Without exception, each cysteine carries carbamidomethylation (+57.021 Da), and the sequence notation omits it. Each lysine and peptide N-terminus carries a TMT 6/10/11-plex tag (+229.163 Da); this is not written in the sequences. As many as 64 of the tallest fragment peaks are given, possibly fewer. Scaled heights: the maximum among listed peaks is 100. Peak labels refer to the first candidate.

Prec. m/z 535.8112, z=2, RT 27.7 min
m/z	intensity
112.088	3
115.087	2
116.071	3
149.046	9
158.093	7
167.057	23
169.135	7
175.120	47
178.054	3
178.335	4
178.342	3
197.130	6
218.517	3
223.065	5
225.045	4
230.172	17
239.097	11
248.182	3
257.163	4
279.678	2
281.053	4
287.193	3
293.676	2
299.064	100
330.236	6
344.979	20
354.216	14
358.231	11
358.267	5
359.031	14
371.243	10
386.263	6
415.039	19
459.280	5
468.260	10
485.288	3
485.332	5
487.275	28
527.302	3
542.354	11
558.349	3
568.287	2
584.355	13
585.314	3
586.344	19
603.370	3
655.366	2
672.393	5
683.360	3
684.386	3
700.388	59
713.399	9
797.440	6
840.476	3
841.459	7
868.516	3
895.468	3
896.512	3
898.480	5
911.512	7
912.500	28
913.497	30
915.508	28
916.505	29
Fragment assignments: 175.120 (y1 +R) | 371.243 (y3 +PV) | 485.288 (y4 +N) | 584.355 (y5 +V) | 713.399 (y6 +E) | 358.231 (b1 +Q) | 487.275 (b2 +E) | 586.344 (b3 +V) | 700.388 (b4 +N) | 797.440 (b5 +P) | 896.512 (b6 +V) | 158.093 (y1-NH3) | 257.163 (y2-NH3) | 354.216 (y3-NH3) | 468.260 (y4-NH3) | 683.360 (b4-NH3) | 330.236 (a1) | 459.280 (a2) | 558.349 (a3) | 672.393 (a4) | 868.516 (a6) | 527.302 (p-NH3(2+)) | 112.088 (immonium R-NH3) | 230.172 (cleaved tag)
Putative peptide: QEVNPVR [secure, 99%]
PTMs: only the fixed ones; Matched intensity: 40%; Bond coverage: 6 of 6; Observed mass: 1069.608 Da
Likely interfering peptide: GVVGPQGAR/2 at m/z 535.32, with 386.263 (b2) | 485.332 (b3) | 542.354 (b4) | 585.314 (y6) | 684.386 (y7)

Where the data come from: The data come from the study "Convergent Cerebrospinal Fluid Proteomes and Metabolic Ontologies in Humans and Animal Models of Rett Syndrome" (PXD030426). Organisms in this study: Homo sapiens and Rattus norvegicus. Digestion enzyme: trypsin. Instrument used: Orbitrap Fusion Lumos. Fragmentation used: HCD.